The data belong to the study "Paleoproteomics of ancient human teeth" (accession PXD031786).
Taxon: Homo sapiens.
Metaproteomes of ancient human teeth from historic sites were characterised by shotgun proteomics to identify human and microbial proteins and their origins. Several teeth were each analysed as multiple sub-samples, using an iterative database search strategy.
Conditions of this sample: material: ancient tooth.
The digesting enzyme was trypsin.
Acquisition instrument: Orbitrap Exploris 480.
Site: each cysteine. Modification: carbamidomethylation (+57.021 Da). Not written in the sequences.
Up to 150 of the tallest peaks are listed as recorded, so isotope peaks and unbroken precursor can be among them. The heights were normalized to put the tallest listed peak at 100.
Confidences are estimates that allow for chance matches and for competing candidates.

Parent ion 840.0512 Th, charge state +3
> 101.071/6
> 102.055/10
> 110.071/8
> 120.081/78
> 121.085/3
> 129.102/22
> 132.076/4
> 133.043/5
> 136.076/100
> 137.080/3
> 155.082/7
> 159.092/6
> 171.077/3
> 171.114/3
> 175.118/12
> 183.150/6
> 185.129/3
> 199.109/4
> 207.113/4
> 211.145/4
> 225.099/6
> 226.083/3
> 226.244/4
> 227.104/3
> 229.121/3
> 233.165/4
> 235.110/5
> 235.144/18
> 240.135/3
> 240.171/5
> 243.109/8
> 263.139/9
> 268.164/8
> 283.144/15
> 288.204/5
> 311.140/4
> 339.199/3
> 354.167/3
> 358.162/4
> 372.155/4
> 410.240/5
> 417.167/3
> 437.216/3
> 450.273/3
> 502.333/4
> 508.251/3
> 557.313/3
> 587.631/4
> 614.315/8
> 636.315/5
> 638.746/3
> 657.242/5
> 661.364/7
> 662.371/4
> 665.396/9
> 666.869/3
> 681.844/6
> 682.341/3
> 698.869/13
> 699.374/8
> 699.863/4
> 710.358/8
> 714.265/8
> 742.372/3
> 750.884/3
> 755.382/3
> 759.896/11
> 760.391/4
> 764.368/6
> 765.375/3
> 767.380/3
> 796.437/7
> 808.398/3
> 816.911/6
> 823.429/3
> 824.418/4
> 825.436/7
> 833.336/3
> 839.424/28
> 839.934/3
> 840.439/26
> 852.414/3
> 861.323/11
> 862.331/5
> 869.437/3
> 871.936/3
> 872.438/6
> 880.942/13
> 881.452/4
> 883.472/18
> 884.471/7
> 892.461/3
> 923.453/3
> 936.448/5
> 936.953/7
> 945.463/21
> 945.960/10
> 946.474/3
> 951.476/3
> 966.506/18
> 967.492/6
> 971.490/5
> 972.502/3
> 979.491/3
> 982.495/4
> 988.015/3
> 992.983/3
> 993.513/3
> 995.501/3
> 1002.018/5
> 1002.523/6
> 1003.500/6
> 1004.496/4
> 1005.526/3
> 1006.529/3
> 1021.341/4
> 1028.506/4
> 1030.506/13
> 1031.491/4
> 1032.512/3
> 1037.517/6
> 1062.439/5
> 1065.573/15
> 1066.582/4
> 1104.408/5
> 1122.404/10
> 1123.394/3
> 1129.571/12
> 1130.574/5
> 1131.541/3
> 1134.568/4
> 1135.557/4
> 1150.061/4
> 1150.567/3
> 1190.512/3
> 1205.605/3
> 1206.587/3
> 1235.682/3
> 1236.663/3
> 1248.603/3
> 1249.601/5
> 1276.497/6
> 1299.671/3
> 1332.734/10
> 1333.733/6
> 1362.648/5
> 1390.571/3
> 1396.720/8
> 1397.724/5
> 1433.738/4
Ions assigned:
ion	m/z
y1	175.118
y2	288.204
y4	502.333
y5	665.396
y6	796.437
y7	883.472
y8	1030.506
y9	1129.571
y11	1299.671
y12	1396.720
y12²⁺	698.869
b2	225.099
b6	657.242
b7	714.265
b8	861.323
b9	1021.341
b10	1122.404
b12	1276.497
b12²⁺	638.746
y8-CH4SO	966.506
y9-CH4SO	1065.573
y11-CH4SO	1235.682
y12-CH4SO	1332.734
y12-CH4SO²⁺	666.869
b10-H2O	1104.408
a8	833.336
PG internal	155.082
GI internal	171.114
TP internal	199.109
PGI internal	268.164
imm. Q	101.071
imm. H	110.071
imm. F	120.081
imm. C(cam)	133.043
imm. Y	136.076
imm. F 13C	121.085
imm. Y 13C	137.080
y12²⁺ 13C	699.374
b8 13C	862.331
y7 13C	884.471
y9-CH4SO 13C	1066.582
y9 13C	1130.574
y12-CH4SO 13C	1333.733
y12 13C	1397.724
Ranked matches: {"SHGSQCGFCTPGIVM[Oxidation]SMYTLLR": "99%"}
Modifications: oxidation on M15
Chemical formula: C106H168N30O33S4
Error: +1.8 ppm
Share of listed intensity explained: 45%
Bonds covered: 16 of 21
Taxon: Homo sapiens
Residues whose order the peaks leave open: S1-H2, G3-C6, T19-L20